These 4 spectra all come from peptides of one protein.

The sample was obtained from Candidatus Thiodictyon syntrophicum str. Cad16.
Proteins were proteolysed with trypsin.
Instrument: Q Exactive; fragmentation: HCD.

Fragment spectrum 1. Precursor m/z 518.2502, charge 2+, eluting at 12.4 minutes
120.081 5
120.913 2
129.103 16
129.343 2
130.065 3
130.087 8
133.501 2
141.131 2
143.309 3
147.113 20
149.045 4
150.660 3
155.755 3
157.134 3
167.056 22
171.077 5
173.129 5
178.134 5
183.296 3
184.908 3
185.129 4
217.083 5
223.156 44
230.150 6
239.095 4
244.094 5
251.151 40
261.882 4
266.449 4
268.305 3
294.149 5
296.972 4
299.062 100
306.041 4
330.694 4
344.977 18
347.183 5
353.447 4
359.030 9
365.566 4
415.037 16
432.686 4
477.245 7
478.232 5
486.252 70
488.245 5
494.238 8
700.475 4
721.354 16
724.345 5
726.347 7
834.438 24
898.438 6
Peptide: HLNEFTM(+15.99)K (99%)
What each peak is: 120.08 Imm-F, 129.10 y1-H2O, 130.09 y1-NH3, 147.11 y1, 223.16 a2, 230.15 y2-CH4SO, 251.15 b2, 294.15 y2, 347.18 b3-H2O, 486.25 precursor-CH4SO++, 494.24 b4, 721.35 y6-CH4SO, 724.35 b6-H2O, 834.44 y7-CH4SO, 898.44 y7

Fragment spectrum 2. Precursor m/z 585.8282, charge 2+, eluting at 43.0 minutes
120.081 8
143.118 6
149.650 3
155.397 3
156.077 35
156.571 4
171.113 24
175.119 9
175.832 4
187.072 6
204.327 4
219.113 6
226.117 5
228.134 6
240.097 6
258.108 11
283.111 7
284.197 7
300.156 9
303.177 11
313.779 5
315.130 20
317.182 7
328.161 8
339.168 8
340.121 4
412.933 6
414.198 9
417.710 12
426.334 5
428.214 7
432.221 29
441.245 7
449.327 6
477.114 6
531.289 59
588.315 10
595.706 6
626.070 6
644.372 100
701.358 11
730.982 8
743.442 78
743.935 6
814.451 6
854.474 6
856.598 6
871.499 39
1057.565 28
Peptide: IGEQVIVEAGR (99%)
What each peak is: 143.12 a2, 171.11 b2, 175.12 y1, 187.07 GE internal, 228.13 QV internal, 240.10 EQ-H2O internal, 258.11 EQ internal, 300.16 b3, 303.18 y3, 315.13 GEQ internal, 414.20 GEQV internal, 428.21 b4, 432.22 y4, 531.29 y5, 644.37 y6, 743.44 y7, 854.47 y8-NH3, 871.50 y8, 1057.57 y10

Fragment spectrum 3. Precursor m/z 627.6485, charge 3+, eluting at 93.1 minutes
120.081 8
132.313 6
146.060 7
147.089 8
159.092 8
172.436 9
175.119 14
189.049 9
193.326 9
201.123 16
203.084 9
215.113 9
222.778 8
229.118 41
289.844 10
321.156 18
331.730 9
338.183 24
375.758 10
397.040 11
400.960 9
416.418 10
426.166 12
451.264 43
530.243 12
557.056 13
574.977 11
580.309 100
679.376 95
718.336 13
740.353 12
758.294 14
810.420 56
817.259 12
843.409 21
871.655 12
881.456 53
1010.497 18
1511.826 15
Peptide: IDPTTTELEAMVEIYR (99%)
What each peak is: 175.12 y1, 201.12 a2, 203.08 AM internal, 229.12 b2, 321.16 y2-NH3, 338.18 y2, 451.26 y3, 530.24 PTTTE internal, 580.31 y4, 679.38 y5, 740.35 b7-H2O, 810.42 y6, 881.46 y7, 1010.50 y8

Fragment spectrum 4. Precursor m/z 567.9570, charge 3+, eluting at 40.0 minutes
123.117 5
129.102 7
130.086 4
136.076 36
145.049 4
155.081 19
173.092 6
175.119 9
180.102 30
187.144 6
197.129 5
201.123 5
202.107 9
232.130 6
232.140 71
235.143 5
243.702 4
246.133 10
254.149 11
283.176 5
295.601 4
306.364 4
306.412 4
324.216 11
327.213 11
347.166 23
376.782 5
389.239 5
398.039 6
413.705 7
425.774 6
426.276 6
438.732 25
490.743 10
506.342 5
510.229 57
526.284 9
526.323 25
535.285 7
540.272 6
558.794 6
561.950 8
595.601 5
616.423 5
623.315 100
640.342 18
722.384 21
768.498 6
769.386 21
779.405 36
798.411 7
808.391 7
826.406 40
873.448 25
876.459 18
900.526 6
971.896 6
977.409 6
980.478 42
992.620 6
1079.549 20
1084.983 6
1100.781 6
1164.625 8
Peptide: LGRPSEEGPGVLYDGR (99%)
What each peak is: 136.08 Imm-Y, 155.08 GP internal, 175.12 y1, 232.14 y2, 254.15 PGV internal, 327.21 b3, 347.17 y3, 413.71 b8++, 438.73 y8++, 490.74 b10++, 510.23 y4, 540.27 b11++, 561.95 precursor-H2O+++, 623.32 y5, 640.34 b6, 722.38 y6, 769.39 b7, 779.41 y7, 798.41 a8, 808.39 b8-H2O, 826.41 b8, 876.46 y8, 980.48 b10, 1079.55 b11

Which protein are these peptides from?
DNA-directed RNA polymerase subunit beta (rpoB, A0A2K8U4H5).

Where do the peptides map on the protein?
IGEQVIVEAGR (263-273), IDPTTTELEAMVEIYR (359-374), LGRPSEEGPGVLYDGR (415-430), HLNEFTMK (666-673).

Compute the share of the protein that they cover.
Coverage = 51/1390 residues = 4%.